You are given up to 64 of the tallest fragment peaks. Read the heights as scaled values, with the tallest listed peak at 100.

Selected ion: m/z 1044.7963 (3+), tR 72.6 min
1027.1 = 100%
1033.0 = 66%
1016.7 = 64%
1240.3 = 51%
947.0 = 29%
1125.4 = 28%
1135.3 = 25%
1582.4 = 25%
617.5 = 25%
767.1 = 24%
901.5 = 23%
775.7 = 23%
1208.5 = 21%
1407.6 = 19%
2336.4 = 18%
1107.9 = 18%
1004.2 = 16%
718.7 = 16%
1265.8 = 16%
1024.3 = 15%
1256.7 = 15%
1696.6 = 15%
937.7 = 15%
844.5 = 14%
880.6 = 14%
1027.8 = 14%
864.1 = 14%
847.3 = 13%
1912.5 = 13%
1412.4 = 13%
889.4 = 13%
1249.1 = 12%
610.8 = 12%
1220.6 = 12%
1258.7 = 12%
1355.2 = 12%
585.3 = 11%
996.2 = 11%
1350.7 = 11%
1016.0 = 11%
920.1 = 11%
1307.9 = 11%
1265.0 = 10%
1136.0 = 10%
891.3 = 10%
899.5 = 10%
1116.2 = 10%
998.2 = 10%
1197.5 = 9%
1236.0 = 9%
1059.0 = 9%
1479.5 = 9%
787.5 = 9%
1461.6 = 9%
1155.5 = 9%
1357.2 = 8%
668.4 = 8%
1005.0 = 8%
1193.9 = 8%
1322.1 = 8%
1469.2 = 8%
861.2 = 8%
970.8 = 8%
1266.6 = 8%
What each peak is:
585.3,b7-H2O
610.8,y13++
617.5,y6
668.4,y14++
767.1,y16-H2O++
775.7,y16++
787.5,y8
844.5,y9
847.3,b9-NH3
861.2,y18++
880.6,y19-H2O++
889.4,y19++
899.5,b19++
901.5,y10
947.0,y20++
1016.7,y11
1059.0,b22++
1116.2,b23++
1125.4,b12
1135.3,y24++
1208.5,y25++
1220.6,y13
1240.3,b13
1256.7,y26-H2O++
1258.7,b27++
1265.8,y26++
1322.1,y27++
1350.7,y28++
1357.2,b29-H2O++
1407.6,y30++
1412.4,b15
1479.5,b32++
1696.6,b18
Candidate peptides:
#1 GFNGGGLNM[Oxidation]GGFDN[Deamidated]GGLNTDGFN[Deamidated]GGGLNTGGLR - almost certain, 98%
Calculated monoisotopic mass: 3131.3639 Da; From protein: Uncharacterized protein (NPIL_72661, A0A8X6MMH5); Protein's organism: Nephila pilipes

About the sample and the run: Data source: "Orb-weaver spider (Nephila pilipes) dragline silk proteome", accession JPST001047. In terms of species, the sample is from Nephila pilipes. Sample details: material: dragline silk. The proteins underwent trypsin digestion. The mass spectrometer used for acquisition was LTQ Orbitrap. Fragment m/z values are accurate only to about 0.5.